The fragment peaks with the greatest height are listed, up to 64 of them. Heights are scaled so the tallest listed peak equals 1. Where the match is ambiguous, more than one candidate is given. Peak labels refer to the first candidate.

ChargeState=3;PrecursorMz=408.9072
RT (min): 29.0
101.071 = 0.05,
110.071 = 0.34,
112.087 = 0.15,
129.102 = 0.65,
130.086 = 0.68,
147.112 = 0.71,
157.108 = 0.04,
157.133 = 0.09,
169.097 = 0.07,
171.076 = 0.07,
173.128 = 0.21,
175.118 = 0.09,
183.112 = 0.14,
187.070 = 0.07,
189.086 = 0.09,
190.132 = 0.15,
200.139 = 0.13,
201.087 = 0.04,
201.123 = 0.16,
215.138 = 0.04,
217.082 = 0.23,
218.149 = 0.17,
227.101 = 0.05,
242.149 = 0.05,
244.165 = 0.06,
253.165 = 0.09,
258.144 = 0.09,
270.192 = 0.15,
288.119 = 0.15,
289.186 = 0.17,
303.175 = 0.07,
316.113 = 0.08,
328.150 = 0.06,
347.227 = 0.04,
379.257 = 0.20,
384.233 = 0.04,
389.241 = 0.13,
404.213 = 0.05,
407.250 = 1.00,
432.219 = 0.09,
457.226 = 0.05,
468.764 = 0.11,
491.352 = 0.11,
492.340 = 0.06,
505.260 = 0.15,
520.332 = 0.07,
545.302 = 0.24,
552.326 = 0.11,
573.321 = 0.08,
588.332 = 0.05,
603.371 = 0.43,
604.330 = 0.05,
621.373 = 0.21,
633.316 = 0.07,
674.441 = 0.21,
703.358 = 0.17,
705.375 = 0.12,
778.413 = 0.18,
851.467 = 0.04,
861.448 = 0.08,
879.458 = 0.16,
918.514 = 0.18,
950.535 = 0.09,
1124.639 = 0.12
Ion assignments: imm(H) (110.071), imm(R-NH3) (112.087), y1-H2O (129.102), y1-NH3 (130.086), y1 (147.112), internal DA (187.070), internal TD-CO (189.086), y2-H2O (200.139), y2-NH3 (201.123), internal LT (215.138), internal TD (217.082), y2 (218.149), b2-NH3 (253.165), b2 (270.192), internal TDA (288.119), y3 (289.186), a3 (379.257), b3-H2O (389.241), y4 (404.213), b3 (407.250), b8(2+) (468.764), a4 (492.340), y5 (505.260), b4 (520.332), b5-H2O (603.371), y6 (604.330), y7 (705.375), b8-H2O (918.514)
Proposed peptides:
1) RLHLTVTDAAK - very strong, 99%
Modified residues: none | Share of listed intensity explained: 65% | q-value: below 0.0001 | Protein: Chaperone protein ClpB (clpB, A0AA87TF51) | Location: 791-801 | Order taken from the database: R1-L2

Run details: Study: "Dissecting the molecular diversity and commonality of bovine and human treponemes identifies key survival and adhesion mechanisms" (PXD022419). Experimental condition: material: cell pellet. The proteins underwent trypsin digestion. Instrument for these spectra: Q Exactive.